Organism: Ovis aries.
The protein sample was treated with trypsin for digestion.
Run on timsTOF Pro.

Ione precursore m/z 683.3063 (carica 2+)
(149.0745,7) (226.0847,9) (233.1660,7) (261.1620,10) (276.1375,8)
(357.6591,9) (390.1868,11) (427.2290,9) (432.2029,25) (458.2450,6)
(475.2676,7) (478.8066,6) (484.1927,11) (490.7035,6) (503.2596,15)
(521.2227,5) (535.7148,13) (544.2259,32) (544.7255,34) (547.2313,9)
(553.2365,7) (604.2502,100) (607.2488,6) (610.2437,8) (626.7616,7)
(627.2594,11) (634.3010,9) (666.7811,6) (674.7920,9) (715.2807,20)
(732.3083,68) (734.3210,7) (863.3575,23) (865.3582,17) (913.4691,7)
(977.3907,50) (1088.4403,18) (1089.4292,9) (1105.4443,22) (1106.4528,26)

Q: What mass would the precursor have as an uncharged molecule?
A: The m/z less the proton mass (1.00728), all multiplied by 2, is 1364.598 Da.

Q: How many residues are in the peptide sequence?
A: It has 11 residues.

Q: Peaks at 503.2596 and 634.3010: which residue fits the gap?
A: Measured gap 131.0414 versus residue mass 131.0405: a match to methionine (M).

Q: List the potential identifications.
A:
* LFQNMQGDC(+57.02)PR - very high

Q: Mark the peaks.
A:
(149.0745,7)[?] (226.0847,9)[?] (233.1660,7)[a2] (261.1620,10)[b2] (276.1375,8)[?]
(357.6591,9)[?] (390.1868,11)[?] (427.2290,9)[?] (432.2029,25)[y3] (458.2450,6)[?]
(475.2676,7)[a4] (478.8066,6)[?] (484.1927,11)[?] (490.7035,6)[?] (503.2596,15)[b4]
(521.2227,5)[?] (535.7148,13)[?] (544.2259,32)[y9-18(2+)] (544.7255,34)[y9-18(2+) M+1] (547.2313,9)[y4]
(553.2365,7)[y9(2+)] (604.2502,100)[y5] (607.2488,6)[?] (610.2437,8)[?] (626.7616,7)[y10(2+)]
(627.2594,11)[y10(2+) M+1] (634.3010,9)[b5] (666.7811,6)[?] (674.7920,9)[prec-17(2+)] (715.2807,20)[y6-17]
(732.3083,68)[y6] (734.3210,7)[?] (863.3575,23)[y7] (865.3582,17)[?] (913.4691,7)[?]
(977.3907,50)[y8] (1088.4403,18)[?] (1089.4292,9)[?] (1105.4443,22)[y9] (1106.4528,26)[y9 M+1]

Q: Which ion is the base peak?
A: The signal at m/z 604.2502 is annotated y5: the last 5 residues (GDCPR), charge 1+.

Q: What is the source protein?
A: Transferrin receptor protein 1 (JEQ12_001447, A0A836D7H4), residues 617 to 627; it is shared, with other genes numbering 1.

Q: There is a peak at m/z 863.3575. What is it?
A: m/z: 863.3575 | Ion: y7 | Description: the last 7 residues (MQGDCPR), charge 1+

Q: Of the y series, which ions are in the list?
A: y3, y4, y5, y6, y7, y8, y9 and y10.